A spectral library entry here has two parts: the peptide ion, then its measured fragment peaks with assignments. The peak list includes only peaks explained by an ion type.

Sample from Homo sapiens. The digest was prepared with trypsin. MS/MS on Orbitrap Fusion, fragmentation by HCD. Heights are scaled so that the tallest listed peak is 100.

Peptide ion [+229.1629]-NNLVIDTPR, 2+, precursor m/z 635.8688
-----
999.562,8 b7;
898.517,50 b6;
783.493,12 b5;
670.407,36 b4;
627.359,12 prec-NH3++;
626.861,7 prec-H2O++;
601.332,7 y5;
571.340,38 b3;
543.341,13 a3;
458.253,27 b2;
373.219,62 y3;
344.210,15 b1;
272.171,24 y2;
255.145,41 y2-NH3;
230.170,100 intact tag;
175.119,51 y1;
158.093,13 y1-NH3
-----
Match confidence: high, 99%

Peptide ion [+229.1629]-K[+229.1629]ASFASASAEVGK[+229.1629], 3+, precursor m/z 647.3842
-----
977.547,9 y8;
819.477,20 y6;
732.444,19 y5;
704.893,24 b10++;
661.408,26 y4;
640.373,13 b9++;
604.855,38 b8++;
595.849,17 b8-H2O++;
561.338,25 b7++;
532.364,34 y3;
525.820,46 b6++;
516.816,9 b6-H2O++;
482.303,30 b5++;
446.785,21 b4++;
433.296,70 y2;
376.276,16 y1;
373.251,19 b3++;
230.170,45 intact tag;
159.076,7 int. AS;
120.081,100 F immonium
-----
Match confidence: high, 99%

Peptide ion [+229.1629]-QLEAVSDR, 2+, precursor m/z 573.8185
-----
857.483,4 b6;
789.409,23 y7;
770.465,17 b5;
676.324,9 y6;
671.391,42 b4;
600.353,33 b3;
564.810,6 prec-H2O++;
547.280,21 y5;
471.312,12 b2;
377.173,4 y3;
360.149,8 y3-NH3;
358.228,35 b1;
330.233,14 a1;
314.170,9 int. LEA;
290.146,4 y2;
273.119,11 y2-NH3;
230.169,62 intact tag;
203.065,5 int. SD;
175.118,100 y1;
158.092,14 y1-NH3
-----
Match confidence: high, 99%

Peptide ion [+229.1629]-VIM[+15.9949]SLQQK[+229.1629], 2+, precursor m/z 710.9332
-----
1092.627,28 y7;
1045.594,3 b7;
979.543,26 y6;
917.531,4 b6;
504.333,12 y2;
442.322,42 b2;
414.327,8 a2;
376.275,18 y1;
329.238,64 b1;
301.243,37 a1;
230.170,100 intact tag
-----
Match confidence: fairly high, 95%

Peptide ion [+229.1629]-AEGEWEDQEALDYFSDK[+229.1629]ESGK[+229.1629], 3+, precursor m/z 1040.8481
-----
1633.853,13 y10;
1602.717,20 b12;
1518.817,9 y9;
1487.683,8 b11;
1374.593,15 b10;
1355.752,13 y8;
1303.559,20 b9;
1208.688,18 y7;
1174.524,13 b8;
1046.459,55 b7;
1034.840,10 prec-H2O+++;
1029.521,8 y14-NH3++;
1006.621,16 y5;
931.432,28 b6;
909.487,9 y12++;
802.391,22 b5;
774.394,12 a5;
759.913,39 y9++;
649.368,12 y4;
616.311,46 b4;
604.845,12 y7++;
588.318,13 a4;
520.327,23 y3;
503.817,55 y5++;
487.267,10 b3;
433.295,11 y2;
430.249,24 b2;
376.275,13 y1;
301.207,20 b1;
273.211,13 a1;
230.169,100 intact tag;
159.091,16 W immonium;
136.075,12 Y immonium
-----
Match confidence: high, 99%

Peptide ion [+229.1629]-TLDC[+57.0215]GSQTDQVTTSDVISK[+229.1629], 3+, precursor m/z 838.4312
-----
1335.609,25 b10;
1207.545,35 b9;
1092.517,12 b8;
1079.613,32 y8;
991.471,34 b7;
978.572,16 y7;
863.414,39 b6;
835.417,12 a6;
790.493,20 y5;
776.380,32 b5;
719.355,19 b4;
675.459,27 y4;
576.391,75 y3;
559.330,43 b3;
463.310,83 y2;
376.275,44 y1;
345.141,13 int. QTD;
244.093,17 int. DQ;
230.170,100 intact tag;
217.080,11 int. TD
-----
Match confidence: high, 99%